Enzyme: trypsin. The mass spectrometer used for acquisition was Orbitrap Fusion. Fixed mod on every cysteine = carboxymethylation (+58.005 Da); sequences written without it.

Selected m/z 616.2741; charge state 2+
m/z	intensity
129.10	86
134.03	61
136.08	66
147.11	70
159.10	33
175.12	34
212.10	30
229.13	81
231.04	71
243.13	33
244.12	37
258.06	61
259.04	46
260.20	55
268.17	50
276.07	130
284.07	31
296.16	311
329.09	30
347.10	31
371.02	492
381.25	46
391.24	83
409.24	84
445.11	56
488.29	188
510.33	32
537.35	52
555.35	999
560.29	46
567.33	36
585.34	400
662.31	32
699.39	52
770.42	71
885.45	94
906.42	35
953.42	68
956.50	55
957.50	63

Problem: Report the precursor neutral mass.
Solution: M = (m/z − 1.00728) × 2 = 1230.534 Da.

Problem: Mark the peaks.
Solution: y5 585.34 | y4 488.29 | b2 276.07 | y8 885.45 | y1-H2O 129.10 | y3 391.24 | y7 770.42 | y1 147.11 | a1 134.03 | b2-H2O 258.06 | b4-NH3 445.11 | y6 699.39 | b2-NH3 259.04 | b3 347.10 | b3-H2O 329.09

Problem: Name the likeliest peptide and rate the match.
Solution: CNADANPPPFK
Posterior probability: 0.99